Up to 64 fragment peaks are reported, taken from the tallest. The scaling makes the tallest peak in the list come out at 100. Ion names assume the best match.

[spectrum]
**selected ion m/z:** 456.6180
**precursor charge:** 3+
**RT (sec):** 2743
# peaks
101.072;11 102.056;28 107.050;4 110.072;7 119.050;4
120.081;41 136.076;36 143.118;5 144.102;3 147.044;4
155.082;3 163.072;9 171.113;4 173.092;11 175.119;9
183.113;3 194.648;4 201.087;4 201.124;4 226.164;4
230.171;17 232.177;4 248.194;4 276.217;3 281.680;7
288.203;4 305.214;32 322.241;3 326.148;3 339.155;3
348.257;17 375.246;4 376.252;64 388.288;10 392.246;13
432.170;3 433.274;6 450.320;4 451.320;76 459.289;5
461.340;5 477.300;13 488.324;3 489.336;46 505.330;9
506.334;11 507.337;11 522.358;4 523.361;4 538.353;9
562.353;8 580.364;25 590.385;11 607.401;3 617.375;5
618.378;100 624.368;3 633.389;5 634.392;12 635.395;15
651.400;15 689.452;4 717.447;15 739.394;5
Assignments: 102.056 = imm(E) | 143.118 = int VA-CO | 171.113 = int VA | 173.092 = int AE-CO | 201.087 = int AE | 226.164 = y1^2+ | 281.680 = y2-H2O^2+ | 305.214 = intact tag | 348.257 = a1 | 376.252 = b1 | 451.320 = y1 | 461.340 = a2 | 489.336 = b2 | 562.353 = y2-H2O | 580.364 = y2 | 590.385 = a3 | 618.378 = b3 | 633.389 = y3-H2O | 651.400 = y3 | 689.452 = a4 | 717.447 = b4
Best candidate: (+304.21)-AIEVAEK(+304.21)
Confidence: 0.95
Mods: a TMTpro tag on the N-terminus and a TMTpro tag on K7 | Calculated mass: 1366.8317 Da | Mass error: +0.3 ppm

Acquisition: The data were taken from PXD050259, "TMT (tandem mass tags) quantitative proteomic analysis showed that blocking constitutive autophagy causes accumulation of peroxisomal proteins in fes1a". The origin of the sample is Arabidopsis thaliana. Digestion: trypsin. Instrument = Q Exactive HF; fragmentation = HCD.